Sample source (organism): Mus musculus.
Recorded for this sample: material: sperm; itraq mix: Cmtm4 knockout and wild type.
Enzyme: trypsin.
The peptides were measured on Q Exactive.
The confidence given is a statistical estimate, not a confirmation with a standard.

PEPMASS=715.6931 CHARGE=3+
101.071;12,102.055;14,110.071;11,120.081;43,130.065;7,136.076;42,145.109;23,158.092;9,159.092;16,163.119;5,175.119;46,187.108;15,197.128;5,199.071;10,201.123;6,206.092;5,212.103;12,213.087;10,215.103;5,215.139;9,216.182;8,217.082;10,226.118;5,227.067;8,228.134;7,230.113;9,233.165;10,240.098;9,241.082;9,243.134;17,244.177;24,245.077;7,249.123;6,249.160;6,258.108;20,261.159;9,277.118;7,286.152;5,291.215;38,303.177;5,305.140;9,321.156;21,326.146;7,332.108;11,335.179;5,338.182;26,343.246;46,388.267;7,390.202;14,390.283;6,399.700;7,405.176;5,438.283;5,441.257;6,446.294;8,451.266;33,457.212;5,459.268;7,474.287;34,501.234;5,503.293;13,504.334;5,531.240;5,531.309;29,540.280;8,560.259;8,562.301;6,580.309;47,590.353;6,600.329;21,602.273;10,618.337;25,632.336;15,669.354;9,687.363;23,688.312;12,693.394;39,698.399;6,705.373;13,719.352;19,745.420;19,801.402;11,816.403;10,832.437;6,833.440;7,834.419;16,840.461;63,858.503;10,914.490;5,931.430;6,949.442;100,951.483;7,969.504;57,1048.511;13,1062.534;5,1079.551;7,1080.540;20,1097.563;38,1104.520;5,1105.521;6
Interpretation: [+144.1021]-VVMGSSEDVQEFLEIYR (firm)
Molecular formula: C92[13C]3H149N22[15N]O31S
Calculated monoisotopic mass: 2144.0582 Da
Precursor error: -0.3 ppm
Explained intensity: 74%
Protein match: Fructose-1,6-bisphosphatase 1 (Fbp1, Q9QXD6)
Protein positions: 317-333
Measured neutral mass: 2144.057 Da
Order not shown by the fragments: none
Fragment ions:
* 949.44 = b8
* 840.46 = y6
* 969.50 = y7
* 580.31 = y4
* 343.25 = b2
* 175.12 = y1
* 120.08 = immonium F
* 136.08 = immonium Y
* 693.39 = y5
* 1097.56 = y8
* 474.29 = b3
* 451.27 = y3
* 531.31 = b4
* 338.18 = y2
* 618.34 = b5
* 244.18 = b1
* 687.36 = b6-18
* 145.11 = whole tag
* 321.16 = y2-17
* 600.33 = b5-18
* 1080.54 = y8-17
* 258.11 = int(QE)
* 243.13 = int(LE)
* 834.42 = b7
* 187.11 = int(DV-28)
* 102.06 = immonium E
* 390.20 = int(EFL)
* 1048.51 = b9
* 705.37 = b6
* 101.07 = immonium Q
* 332.11 = int(SED)
* 199.07 = int(SE-18)
* 233.17 = int(FL-28)
* 816.40 = b7-18
* 217.08 = int(SE)
* 240.10 = int(QE-18)
* 230.11 = int(QE-28)
* 215.14 = int(LE-28)
* 158.09 = y1-17
* 261.16 = int(FL)
* 216.18 = a1
* 227.07 = int(ED-18)
* 446.29 = a3
* 540.28 = y8-18^2
* 228.13 = int(VQ)
* 245.08 = int(ED)
* 1079.55 = y8-18
* 277.12 = int(EF)
* 931.43 = b8-18
* 249.12 = int(EF-28)
* 562.30 = y4-18
* 215.10 = int(DV)
* 405.18 = int(QEF)